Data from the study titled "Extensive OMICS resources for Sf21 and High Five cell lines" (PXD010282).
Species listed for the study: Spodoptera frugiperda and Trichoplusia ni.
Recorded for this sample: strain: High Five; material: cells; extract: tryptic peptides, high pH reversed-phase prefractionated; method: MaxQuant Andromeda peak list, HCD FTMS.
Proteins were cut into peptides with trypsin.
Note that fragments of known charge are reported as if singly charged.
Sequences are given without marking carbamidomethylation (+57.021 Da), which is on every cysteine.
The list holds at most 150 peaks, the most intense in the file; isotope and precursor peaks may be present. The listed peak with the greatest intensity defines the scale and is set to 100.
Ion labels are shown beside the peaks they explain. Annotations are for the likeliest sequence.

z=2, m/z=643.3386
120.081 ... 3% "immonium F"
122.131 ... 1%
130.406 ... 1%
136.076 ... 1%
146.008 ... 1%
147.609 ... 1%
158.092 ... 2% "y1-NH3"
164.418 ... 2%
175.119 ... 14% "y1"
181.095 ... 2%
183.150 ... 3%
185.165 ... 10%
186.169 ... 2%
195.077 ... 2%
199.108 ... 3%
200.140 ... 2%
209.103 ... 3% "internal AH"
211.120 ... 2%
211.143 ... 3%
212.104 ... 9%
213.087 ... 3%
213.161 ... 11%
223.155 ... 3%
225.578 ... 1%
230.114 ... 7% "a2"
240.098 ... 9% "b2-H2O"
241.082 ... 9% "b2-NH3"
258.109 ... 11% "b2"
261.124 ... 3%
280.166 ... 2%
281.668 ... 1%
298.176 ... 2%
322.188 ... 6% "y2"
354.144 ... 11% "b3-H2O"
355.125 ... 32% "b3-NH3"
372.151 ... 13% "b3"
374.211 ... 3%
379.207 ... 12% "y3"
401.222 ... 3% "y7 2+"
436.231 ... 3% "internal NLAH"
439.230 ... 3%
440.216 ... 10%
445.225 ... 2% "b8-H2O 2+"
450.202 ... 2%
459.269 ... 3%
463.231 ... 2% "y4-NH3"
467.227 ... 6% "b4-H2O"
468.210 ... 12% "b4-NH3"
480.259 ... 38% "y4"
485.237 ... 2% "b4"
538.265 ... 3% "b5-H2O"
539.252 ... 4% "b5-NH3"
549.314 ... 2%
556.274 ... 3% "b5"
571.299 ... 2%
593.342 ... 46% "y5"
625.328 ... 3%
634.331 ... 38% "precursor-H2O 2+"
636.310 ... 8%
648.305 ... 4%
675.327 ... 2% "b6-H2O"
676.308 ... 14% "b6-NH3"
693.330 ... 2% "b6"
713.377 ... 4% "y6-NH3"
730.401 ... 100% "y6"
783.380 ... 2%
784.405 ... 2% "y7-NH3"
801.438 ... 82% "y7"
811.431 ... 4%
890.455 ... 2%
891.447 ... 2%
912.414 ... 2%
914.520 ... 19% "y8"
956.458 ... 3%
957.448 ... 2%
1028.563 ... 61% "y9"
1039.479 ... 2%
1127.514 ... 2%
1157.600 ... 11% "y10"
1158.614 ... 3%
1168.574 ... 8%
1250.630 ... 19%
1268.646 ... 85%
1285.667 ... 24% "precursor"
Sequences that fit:
1) QENLAHITGFR	near certain, 99%
Molecular formula: C56H88N18O17; Calculated monoisotopic mass: 1284.6575 Da; Protein: Glutaredoxin-2, mitochondrial (LOC113492949, A0A7E5VE04); Position in protein: 72-82; Taxon: Trichoplusia ni; Stretches of unproven order: none